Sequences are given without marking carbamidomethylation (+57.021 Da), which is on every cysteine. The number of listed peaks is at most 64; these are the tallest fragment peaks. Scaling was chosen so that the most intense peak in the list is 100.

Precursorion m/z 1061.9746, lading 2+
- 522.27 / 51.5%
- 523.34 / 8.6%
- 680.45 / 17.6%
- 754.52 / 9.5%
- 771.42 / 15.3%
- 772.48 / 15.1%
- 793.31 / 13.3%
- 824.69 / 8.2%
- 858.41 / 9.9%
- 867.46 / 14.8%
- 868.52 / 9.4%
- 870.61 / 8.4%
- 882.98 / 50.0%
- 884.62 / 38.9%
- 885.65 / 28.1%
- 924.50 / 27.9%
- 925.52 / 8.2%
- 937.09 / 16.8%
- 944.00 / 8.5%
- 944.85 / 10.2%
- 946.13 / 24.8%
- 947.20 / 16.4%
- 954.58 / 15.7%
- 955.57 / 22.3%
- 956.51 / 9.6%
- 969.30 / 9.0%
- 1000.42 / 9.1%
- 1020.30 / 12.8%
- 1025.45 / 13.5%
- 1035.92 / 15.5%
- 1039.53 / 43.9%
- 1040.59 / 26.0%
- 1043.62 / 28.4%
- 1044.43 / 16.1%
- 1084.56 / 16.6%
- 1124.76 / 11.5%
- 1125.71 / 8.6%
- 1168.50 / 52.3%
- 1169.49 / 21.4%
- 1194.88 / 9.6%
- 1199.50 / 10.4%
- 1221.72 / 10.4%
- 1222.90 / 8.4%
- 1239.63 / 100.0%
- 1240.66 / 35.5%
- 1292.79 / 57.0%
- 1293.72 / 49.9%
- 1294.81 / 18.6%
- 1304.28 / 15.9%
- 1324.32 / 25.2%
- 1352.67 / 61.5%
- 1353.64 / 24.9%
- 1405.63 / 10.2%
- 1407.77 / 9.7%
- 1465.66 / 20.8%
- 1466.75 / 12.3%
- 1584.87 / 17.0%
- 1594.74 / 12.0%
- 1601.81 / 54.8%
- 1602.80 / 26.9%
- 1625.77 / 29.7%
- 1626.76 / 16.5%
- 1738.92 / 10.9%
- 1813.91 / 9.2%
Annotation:
522.27,y4
924.50,y7 +CNQ
1039.53,y8 +D
1168.50,y9 +E
1239.63,y10 +A
1352.67,y11 +L
1465.66,y12 +I
1625.77,y13 +C
1738.92,y14 +L
771.42,b7
884.62,b8 +L
955.57,b9 +A
1084.56,b10 +E
1601.81,b14
1813.91,b16 +PD
754.52,b7-17
867.46,b8-17
523.34,y4+i
868.52,b8-17+i
885.65,b8+i
925.52,y7+i
956.51,b9+i
1040.59,y8+i
1169.49,y9+i
1240.66,y10+i
1353.64,y11+i
1466.75,y12+i
1602.80,b14+i
1626.76,y13+i
Call: GQAQLCILAEDCNQPDYK (99%)
Mass error: -5.3 ppm
Share of listed intensity explained: 58%
Bonds covered: 10 of 17
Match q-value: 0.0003
Protein: 40S ribosomal protein S12 (CHLRE_04g214503v5, A8J9T0)

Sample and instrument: The sample under study is from Chlamydomonas reinhardtii. Sample details: run type: fraction series; strain: UTEX 2337 (cell wall-less); material: whole cells; extract: nuclear extract (CelLytic PN kit); method: size exclusion fractionation (BioSep-SEC-s4000), Orbitrap Fusion; fraction: 34. Protease: trypsin. MS2 resolution: low (0.5 m/z tolerance).